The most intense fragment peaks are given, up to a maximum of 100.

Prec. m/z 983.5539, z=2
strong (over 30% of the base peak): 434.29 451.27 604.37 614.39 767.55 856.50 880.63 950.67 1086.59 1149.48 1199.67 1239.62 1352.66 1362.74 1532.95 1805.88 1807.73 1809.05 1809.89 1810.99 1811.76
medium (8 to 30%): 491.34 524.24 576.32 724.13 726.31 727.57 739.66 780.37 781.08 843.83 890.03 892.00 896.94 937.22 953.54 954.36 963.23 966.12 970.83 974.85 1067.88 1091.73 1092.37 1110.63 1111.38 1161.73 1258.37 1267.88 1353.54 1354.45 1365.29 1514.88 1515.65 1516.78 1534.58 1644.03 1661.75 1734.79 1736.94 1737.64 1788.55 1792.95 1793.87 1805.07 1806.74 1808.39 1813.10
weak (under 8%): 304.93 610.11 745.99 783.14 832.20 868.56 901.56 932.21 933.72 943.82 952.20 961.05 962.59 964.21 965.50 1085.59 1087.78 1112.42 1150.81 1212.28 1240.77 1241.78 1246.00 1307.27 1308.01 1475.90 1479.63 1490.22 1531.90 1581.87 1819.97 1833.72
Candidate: [TMTpro]-EGLYITEEIYK[TMTpro]
Confidence in the match: 0.99
Other candidates: none close
Elemental formula: C79[13C]14H146N14[15N]4O27 | Species: Mus musculus | Precursor neutral mass: 1965.093 Da | Order not shown by the fragments: T6-E7
Labelled peaks: y1+ at 451.27; y2+ at 614.39; y3+ at 727.57; y4+ at 856.50; y6+ at 1086.59; y7+ at 1199.67; y8+ at 1362.74; y9+ at 1475.90; y10+ at 1532.95; b1+ at 434.29; b2+ at 491.34; b3+ at 604.37; b4+ at 767.55; b5+ at 880.63; b7+ at 1110.63; b8+ at 1239.62; b9+ at 1352.66; b10+ at 1515.65; y10-H2O+ at 1514.88; a3+ at 576.32; a6+ at 953.54; prec-H2O++ at 974.85; y6+ iso1 at 1087.78; b8+ iso1 at 1240.77; b9+ iso1 at 1353.54; b10+ iso1 at 1516.78

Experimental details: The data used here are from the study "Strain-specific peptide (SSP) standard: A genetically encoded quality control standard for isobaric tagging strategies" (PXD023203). Organism: Mus musculus. Experimental condition: material: liver; mixed channels: liver from 8 mouse strains (129S1/SvImJ, A/J, C57BL/6J, CAST/EiJ, NOD/ShiLtJ, NZO/HlLtJ, PWK/PhJ, WSB/EiJ). Enzyme: trypsin. Tandem mass spectra were obtained on Orbitrap Eclipse by means of CID fragmentation. Fragment m/z values are accurate only to about 0.5.